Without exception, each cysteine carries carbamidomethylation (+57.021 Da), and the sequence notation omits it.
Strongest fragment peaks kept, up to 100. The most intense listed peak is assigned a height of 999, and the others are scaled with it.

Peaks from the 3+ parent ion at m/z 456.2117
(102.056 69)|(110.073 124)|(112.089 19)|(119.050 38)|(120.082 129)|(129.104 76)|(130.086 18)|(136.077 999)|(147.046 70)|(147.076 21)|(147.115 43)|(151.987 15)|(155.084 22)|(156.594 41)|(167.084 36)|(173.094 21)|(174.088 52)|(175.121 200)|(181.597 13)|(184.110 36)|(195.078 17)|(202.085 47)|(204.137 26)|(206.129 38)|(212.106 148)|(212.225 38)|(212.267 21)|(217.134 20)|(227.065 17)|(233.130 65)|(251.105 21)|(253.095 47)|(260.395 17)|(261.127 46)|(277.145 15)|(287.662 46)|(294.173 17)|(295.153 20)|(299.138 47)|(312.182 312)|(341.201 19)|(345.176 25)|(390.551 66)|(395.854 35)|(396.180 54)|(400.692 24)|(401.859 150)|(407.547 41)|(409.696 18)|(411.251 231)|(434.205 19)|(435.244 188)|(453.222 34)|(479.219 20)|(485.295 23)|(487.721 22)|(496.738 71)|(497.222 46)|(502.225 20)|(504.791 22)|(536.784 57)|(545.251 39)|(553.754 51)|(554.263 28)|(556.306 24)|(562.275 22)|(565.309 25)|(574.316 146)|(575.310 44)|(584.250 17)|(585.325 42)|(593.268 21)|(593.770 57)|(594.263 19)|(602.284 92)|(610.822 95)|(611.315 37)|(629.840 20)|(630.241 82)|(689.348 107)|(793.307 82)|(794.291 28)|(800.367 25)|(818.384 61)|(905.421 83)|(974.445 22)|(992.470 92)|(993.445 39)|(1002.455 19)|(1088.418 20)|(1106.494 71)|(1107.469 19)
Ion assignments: 102.056 is imm(E) | 110.073 is imm(H) | 112.089 is imm(R-NH3) | 136.077 is imm(Y) | 156.594 is y2^2 | 174.088 is NS-CO internal | 175.121 is y1 | 184.110 is PN-CO internal | 202.085 is NS internal | 206.129 is y3^2 | 212.106 is PN internal | 233.130 is a2 | 261.127 is b2 | 287.662 is y4^2 | 294.173 is y2-H2O | 295.153 is y2-NH3 | 299.138 is PNS internal | 312.182 is y2 | 345.176 is y5^2 | 400.692 is y6-H2O^2 | 401.859 is y10^3 | 409.696 is y6^2 | 411.251 is y3 | 487.721 is y8-H2O^2 | 553.754 is y9^2 | 556.306 is y4-H2O | 574.316 is y4 | 593.770 is y10-NH3^2 | 602.284 is y10^2 | 630.241 is PNSSED internal | 689.348 is y5 | 793.307 is b7 | 818.384 is y6 | 905.421 is y7 | 974.445 is y8-H2O | 1106.494 is y9
Ranking:
* YPNSSEDYVHR - 99%
Elemental formula: C59H83N17O21
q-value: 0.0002
Source protein: Probable ATP-dependent RNA helicase DDX17 (DDX17, Q92841)
Species: Homo sapiens
Precursor neutral mass: 1365.613 Da
Peptide ends: one end was not made by the enzyme
Stretches of unproven order: N3-S4

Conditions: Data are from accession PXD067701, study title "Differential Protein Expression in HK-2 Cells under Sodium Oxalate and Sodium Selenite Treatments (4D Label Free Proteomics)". The sample was sourced from Homo sapiens. Conditions of this sample: strain: HK-2; material: cells; treatment: sodium oxalate. enzyme=trypsin. Tandem mass spectra were obtained on Q Exactive by means of HCD fragmentation.